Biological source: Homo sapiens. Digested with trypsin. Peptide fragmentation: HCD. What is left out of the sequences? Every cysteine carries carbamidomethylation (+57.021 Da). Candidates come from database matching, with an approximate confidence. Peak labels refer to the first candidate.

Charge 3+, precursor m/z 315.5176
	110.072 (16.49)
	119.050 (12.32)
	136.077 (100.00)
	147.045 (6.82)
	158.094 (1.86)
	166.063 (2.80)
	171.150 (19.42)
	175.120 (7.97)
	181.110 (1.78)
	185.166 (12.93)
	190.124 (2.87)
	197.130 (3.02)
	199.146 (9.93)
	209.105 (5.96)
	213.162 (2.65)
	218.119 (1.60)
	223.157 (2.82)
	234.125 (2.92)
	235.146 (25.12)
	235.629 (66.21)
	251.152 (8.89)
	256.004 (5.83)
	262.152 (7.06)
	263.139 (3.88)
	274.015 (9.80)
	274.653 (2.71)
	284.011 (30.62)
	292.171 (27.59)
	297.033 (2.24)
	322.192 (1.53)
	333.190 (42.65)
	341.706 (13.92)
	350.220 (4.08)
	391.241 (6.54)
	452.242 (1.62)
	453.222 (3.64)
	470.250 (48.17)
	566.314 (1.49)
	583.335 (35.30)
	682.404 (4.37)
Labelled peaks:
175.120,y1
262.152,y2
333.190,y3
470.250,y4
235.629,y4++
583.335,y5
292.171,y5++
682.404,y6
341.706,y6++
391.241,y7++
263.139,b2
158.094,y1-NH3
452.242,y4-H2O
453.222,y4-NH3
566.314,y5-NH3
235.146,a2
171.150,int(VV-CO)
181.110,int(HA-CO)
185.166,int(VL-CO)
199.146,int(VV)
209.105,int(HA)
213.162,int(VL)
223.157,int(LH-CO)
251.152,int(LH)
322.192,int(LHA)
350.220,int(VLH)
110.072,immonium H
136.077,immonium Y
Top hit: YVVLHASR
Probability: 0.99
Modifications: none; Precursor mass error: +7.4 ppm; Explained intensity: 85%; Backbone bonds with an ion: 7 of 7; Measured neutral mass: 943.531 Da; Residues the ladder does not order: none